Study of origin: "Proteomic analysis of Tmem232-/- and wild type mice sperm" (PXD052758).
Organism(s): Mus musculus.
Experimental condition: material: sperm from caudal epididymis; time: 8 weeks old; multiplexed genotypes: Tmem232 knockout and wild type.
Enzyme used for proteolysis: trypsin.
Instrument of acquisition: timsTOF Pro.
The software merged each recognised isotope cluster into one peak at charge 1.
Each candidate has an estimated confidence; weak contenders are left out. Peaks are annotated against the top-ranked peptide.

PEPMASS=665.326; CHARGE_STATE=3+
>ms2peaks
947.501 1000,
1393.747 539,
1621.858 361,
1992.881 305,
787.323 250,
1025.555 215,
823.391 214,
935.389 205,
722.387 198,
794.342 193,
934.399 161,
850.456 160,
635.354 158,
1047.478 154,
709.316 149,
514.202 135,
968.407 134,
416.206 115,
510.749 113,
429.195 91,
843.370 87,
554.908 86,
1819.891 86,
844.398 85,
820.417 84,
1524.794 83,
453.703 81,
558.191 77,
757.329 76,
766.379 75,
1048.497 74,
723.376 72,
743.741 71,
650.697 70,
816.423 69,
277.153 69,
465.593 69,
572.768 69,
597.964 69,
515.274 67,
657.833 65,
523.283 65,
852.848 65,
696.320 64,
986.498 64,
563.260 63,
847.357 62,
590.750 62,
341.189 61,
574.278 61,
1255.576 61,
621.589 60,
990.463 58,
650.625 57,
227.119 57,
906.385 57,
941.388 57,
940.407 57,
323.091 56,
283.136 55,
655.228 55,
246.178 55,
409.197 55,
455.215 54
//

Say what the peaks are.
- y2-NH3, 277.153
- b5, 514.202
- b10²⁺, 572.768
- y5, 635.354
- y6, 722.387
- b7, 787.323
- y7, 850.456
- b8, 934.399
- y8, 947.501
- b9, 1047.478
- b11-NH3, 1255.576
- y15, 1819.891

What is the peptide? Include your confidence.
  SSAMHLC(+57.02)FLPQSPLMFK (0.99)

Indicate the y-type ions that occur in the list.
y5, y6, y7, y8 and y15.

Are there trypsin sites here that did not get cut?
No, none.